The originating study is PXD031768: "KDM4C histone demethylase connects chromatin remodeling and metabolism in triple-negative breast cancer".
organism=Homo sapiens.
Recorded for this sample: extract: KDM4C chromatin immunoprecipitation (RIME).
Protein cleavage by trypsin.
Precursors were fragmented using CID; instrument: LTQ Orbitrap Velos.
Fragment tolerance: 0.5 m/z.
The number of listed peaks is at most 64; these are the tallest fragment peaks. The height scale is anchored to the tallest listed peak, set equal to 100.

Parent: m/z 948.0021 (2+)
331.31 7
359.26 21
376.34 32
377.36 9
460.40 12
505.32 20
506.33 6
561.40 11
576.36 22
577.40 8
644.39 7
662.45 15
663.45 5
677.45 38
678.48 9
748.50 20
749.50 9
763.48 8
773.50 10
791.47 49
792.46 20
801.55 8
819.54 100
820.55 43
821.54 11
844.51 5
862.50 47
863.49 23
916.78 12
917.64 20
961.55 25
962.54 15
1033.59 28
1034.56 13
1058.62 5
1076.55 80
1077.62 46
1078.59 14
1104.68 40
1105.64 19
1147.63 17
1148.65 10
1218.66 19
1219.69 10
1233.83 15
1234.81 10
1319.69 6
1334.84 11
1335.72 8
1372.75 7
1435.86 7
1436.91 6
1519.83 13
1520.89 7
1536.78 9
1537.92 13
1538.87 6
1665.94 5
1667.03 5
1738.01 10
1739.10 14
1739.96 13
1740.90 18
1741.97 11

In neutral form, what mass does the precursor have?
The calculation (m/z − 1.00728) × 2 returns 1893.990 Da.

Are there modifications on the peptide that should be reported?
Yes, a TMT 6/10/11-plex tag on the N-terminus and a TMT 6/10/11-plex tag on K14.

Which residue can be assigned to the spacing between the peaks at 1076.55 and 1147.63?
The residue matching the gap of 71.08 is alanine (A), residue mass 71.04.

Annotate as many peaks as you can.
y1 +K[+229.1629]	376.34
y2 +E	505.32
y3 +A	576.36
y4 +T	677.45
y5 +A	748.50
y6 +A	819.54
y8 +VD	1033.59
y9 +A	1104.68
y10 +E	1233.83
y11 +T	1334.84
y12 +T	1435.86
y13 +T	1536.78
b1 +[+229.1629]-E	359.26
b2 +T	460.40
b3 +T	561.40
b4 +T	662.45
b5 +E	791.47
b6 +A	862.50
b7 +V	961.55
b8 +D	1076.55
b9 +A	1147.63
b10 +A	1218.66
b11 +T	1319.69
b13 +AE	1519.83
y6-H2O	801.55
b4-H2O	644.39
b5-H2O	773.50
b6-H2O	844.51
b8-H2O	1058.62
b12-H2O	1372.75
a1	331.31
a5	763.48
y1 M+1	377.36
y2 M+1	506.33
y3 M+1	577.40
b4 M+1	663.45
y4 M+1	678.48
y5 M+1	749.50
b5 M+1	792.46
y6 M+1	820.55
b6 M+1	863.49
b7 M+1	962.54
y8 M+1	1034.56
b8 M+1	1077.62
y9 M+1	1105.64
b9 M+1	1148.65
b10 M+1	1219.69
y10 M+1	1234.81
y11 M+1	1335.72
y12 M+1	1436.91
b13 M+1	1520.89

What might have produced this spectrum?
[+229.1629]-ETTTEAVDAATAEK[+229.1629]
Assignment confidence: 99%

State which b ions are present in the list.
b1, b2, b3, b4, b5, b6, b7, b8, b9, b10, b11 and b13.

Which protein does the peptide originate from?
Immunoglobulin G-binding protein G (spg, P06654, Streptococcus sp.), residues 241 to 254.

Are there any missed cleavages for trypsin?
No, none.

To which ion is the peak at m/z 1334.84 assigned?
The ion at m/z 1334.84 is y11, corresponding to the last 11 residues (TEAVDAATAEK), charge 1+.